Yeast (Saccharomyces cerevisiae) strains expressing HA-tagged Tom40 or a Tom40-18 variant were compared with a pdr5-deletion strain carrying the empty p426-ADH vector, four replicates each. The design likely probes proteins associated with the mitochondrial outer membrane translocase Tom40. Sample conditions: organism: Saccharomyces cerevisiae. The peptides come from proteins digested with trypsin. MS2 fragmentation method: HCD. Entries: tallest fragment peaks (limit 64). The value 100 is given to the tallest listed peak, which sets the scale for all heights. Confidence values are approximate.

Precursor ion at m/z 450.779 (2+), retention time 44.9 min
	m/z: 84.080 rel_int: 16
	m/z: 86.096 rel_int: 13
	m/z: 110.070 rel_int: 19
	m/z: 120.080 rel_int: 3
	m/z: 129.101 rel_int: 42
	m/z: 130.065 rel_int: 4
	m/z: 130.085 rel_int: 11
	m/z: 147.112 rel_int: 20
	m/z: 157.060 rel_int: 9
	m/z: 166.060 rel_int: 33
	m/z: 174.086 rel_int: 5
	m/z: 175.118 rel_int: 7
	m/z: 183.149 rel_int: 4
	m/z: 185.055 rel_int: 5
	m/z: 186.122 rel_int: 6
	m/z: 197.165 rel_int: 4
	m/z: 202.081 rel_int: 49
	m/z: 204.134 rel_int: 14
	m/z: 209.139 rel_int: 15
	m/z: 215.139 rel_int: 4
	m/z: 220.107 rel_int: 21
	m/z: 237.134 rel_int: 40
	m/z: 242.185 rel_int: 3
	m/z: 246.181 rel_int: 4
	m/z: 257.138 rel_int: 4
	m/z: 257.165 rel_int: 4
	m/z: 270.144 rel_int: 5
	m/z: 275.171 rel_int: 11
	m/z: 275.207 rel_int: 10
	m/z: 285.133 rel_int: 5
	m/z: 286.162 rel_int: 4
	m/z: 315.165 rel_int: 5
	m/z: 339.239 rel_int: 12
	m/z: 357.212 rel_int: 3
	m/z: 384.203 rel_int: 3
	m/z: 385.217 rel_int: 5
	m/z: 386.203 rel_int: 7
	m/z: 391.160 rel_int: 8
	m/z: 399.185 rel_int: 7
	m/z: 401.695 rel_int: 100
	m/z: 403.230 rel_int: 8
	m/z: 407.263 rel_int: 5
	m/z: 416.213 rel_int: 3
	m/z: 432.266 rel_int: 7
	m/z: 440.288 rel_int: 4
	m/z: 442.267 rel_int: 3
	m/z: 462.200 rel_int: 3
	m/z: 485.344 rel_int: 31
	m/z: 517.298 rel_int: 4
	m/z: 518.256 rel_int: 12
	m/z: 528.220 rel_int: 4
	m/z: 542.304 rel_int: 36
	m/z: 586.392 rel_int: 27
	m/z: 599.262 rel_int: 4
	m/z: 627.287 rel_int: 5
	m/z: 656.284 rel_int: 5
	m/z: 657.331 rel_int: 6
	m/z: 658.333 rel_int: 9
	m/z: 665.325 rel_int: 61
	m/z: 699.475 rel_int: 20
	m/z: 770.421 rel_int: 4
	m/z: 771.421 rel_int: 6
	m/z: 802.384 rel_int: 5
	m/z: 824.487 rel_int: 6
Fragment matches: 147.112 is y1+ +K; 275.207 is y2+ +K; 485.344 is y4+ +PL; 586.392 is y5+ +T; 699.475 is y6+ +I; 407.263 is y7++ +N; 202.081 is b2+ +SN; 315.165 is b3+ +I; 416.213 is b4+ +T; 129.101 is y1-H2O+; 130.085 is y1-NH3+; 185.055 is b2-NH3+; 399.185 is b4-NH3+; 174.086 is a2+; 442.267 is parent-NH3++; 339.239 is PLK internal; 440.288 is TPLK internal; 84.080 is imm K-NH3; 86.096 is imm L/I
Ranked matches:
1. SNITPLKK | very high, 99%
Modified residues: none | Formula: C40H73N11O12 | Explained intensity: 35% | Bonds covered: 6 of 7 | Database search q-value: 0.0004 | Order taken from the database: P5-L6